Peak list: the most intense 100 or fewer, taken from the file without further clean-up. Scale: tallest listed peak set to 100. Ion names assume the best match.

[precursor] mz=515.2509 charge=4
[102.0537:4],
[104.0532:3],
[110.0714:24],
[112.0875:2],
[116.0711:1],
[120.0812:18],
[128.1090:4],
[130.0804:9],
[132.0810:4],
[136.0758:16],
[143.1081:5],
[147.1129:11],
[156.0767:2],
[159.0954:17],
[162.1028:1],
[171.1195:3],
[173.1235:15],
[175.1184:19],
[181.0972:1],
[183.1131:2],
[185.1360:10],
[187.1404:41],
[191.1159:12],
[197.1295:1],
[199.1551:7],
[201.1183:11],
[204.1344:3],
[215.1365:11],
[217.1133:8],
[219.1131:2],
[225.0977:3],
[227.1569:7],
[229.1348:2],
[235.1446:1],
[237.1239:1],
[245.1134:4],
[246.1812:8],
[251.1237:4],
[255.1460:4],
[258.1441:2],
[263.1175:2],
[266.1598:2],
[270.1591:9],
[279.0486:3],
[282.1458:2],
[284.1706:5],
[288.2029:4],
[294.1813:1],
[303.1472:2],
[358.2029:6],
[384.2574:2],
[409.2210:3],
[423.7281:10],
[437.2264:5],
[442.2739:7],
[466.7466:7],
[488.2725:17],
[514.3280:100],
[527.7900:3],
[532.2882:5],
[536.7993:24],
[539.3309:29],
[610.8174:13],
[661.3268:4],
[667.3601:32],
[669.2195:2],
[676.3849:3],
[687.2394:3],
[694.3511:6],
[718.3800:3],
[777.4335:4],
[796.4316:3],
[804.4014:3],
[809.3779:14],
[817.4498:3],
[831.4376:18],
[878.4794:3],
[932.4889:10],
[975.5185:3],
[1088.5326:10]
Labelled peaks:
175.1184 y1
442.2739 y4
539.3309 y5
676.3849 y6
777.4335 y7
878.4794 y8
975.5185 y9
488.2725 y9^2+
536.7993 y10^2+
358.2029 y10^3+
437.2264 b3
527.7900 y10-H2O^2+
294.1813 internal PPV
104.0532 imm M
110.0714 imm H
112.0875 imm R-NH3
Best match: WLHSMTDDPPTTHPPVAR (0.99)
Mods: none | Molecular formula: C91H136N26O27S | Calculated monoisotopic mass: 2056.9789 Da | Precursor mass error: -2.1 ppm | Intensity explained: 22% | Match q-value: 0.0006 | Protein match: NADH dehydrogenase [ubiquinone] 1 alpha subcomplex subunit 12 (NDUFA12, A0A8V0Y6X8) | Residues: 133-150 | Species: Gallus gallus | Observed mass: 2056.974 Da

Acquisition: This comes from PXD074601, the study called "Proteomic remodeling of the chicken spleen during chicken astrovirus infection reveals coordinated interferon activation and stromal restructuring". The sample was sourced from Gallus gallus. Experimental condition: strain: specific-pathogen-free White Leghorn; material: spleen; time: 4 days post-infection. Cleaved with trypsin. The data come from Q Exactive.